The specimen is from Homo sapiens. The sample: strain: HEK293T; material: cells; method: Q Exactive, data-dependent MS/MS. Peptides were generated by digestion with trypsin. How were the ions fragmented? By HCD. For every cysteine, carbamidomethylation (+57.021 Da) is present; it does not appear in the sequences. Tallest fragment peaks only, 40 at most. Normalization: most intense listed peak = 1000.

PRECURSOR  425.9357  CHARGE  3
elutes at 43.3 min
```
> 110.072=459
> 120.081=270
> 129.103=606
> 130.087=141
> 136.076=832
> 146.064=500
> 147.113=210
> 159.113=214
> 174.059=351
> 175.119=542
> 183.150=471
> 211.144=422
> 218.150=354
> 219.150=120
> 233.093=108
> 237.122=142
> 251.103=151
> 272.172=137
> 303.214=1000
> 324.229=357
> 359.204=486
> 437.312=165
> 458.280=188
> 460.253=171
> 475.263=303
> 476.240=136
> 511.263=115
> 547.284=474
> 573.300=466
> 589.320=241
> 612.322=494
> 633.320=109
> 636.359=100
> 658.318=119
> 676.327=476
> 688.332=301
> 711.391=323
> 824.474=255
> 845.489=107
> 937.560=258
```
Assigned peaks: [(175.119, "y(1)+ +R"), (303.214, "y(2)+ +K"), (475.263, "y(4)+ +GD"), (612.322, "y(5)+ +H"), (711.391, "y(6)+ +V"), (824.474, "y(7)+ +L"), (937.560, "y(8)+ +L"), (218.150, "b(4)-NH3++"), (324.229, "b(6)-NH3++"), (437.312, "internal PILL"), (110.072, "imm(H)")]
Best match: KPILLVHGDKR
How sure: high, 99%
Modified residues: none
Molecular formula: C58H102N18O14
Calculated monoisotopic mass: 1274.7823 Da
Matched intensity: 36%
From protein: Tyrosyl-DNA phosphodiesterase 1 (TDP1, Q9NUW8)
Residues: 222-232
Precursor neutral mass: 1274.785 Da